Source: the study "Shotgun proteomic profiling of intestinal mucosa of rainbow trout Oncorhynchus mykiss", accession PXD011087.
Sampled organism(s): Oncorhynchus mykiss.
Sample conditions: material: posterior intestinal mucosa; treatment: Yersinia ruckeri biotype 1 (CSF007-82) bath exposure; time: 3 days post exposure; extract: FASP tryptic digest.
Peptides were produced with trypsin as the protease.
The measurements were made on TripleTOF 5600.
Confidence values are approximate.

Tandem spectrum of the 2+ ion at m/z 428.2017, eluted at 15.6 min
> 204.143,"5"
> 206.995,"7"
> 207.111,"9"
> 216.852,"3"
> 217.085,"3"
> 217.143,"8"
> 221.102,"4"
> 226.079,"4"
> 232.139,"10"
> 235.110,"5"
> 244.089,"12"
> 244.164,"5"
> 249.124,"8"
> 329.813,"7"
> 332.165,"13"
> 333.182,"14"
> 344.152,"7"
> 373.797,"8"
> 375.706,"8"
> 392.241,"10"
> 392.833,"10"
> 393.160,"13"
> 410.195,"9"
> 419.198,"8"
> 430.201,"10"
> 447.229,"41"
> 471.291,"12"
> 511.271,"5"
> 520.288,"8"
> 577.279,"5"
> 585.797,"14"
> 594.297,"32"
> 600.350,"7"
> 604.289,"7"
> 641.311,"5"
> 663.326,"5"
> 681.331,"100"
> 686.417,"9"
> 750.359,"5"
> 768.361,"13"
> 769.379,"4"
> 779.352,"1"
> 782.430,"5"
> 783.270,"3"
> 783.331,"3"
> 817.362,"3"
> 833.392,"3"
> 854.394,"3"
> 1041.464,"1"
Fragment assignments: y2 at 232.139 | y4 at 447.229 | y5 at 594.297 | y6 at 681.331 | y7 at 768.361 | y4-NH3 at 430.201 | y6-H2O^2 at 332.165 | b3-H2O at 244.089 | precursor-H2O^2 at 419.198
Rank 1: SSSFNTGR
Probability correct: 0.99
Lower-ranked matches: -
PTMs: none; Elemental formula: C34H54N12O14; Precursor error: +0.7 ppm; Explained intensity: 49%; Backbone bonds with an ion: 5 of 7; Neutral mass: 854.389 Da; Order not fixed by the main ion series: N5-T6, G7-R8